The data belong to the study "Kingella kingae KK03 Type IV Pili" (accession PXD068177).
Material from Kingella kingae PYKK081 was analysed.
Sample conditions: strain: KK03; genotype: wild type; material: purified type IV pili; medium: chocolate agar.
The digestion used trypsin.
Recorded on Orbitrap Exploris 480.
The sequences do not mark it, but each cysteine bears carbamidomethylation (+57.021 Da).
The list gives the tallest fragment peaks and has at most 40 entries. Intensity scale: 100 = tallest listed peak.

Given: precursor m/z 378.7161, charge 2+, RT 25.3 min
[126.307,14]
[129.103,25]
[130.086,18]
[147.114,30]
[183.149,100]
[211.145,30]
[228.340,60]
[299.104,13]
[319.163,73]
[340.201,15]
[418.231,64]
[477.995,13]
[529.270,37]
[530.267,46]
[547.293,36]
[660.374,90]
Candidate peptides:
1. PLQVGDK - 95%
Modified residues: none
Molecular formula: C33H57N9O11
Calculated mass: 755.4178 Da
Error: -0.1 ppm
Intensity explained: 57%
Protein match: Uncharacterized protein conserved in bacteria (NCTC10529_01164, A0AAX2J3Q9)
Species: Kingella kingae
Peak annotations: [(129.103, "y1-H2O"), (130.086, "y1-NH3"), (147.114, "y1"), (183.149, "a2"), (211.145, "b2"), (319.163, "y3"), (418.231, "y4"), (529.270, "y5-NH3")]